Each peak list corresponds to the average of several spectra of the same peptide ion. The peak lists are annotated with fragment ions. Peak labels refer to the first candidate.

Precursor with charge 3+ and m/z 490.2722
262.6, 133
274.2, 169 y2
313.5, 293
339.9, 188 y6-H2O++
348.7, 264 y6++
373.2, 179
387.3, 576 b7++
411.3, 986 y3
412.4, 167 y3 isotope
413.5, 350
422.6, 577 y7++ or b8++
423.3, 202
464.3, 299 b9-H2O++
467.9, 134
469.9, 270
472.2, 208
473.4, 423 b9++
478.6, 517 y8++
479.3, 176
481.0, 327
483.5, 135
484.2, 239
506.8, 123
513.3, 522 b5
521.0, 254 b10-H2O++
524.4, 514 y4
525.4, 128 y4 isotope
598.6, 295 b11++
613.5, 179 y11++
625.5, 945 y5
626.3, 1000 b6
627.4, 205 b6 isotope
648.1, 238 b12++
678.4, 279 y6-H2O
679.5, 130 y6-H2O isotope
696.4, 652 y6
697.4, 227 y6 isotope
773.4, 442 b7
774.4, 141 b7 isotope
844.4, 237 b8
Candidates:
* SRPGDLFATIHVR - 0.99
Monoisotopic mass: 1467.7946 Da
Explained intensity: 79%
Bond coverage: 9 of 12
From protein: DnaJ homolog 1, mitochondrial (mdj1, P87239)
Location: 345-357
Species: Schizosaccharomyces pombe

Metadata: Organism(s): Schizosaccharomyces pombe. Fragment ions were generated by CID. Low-resolution MS/MS; allow 0.5 m/z on fragment masses.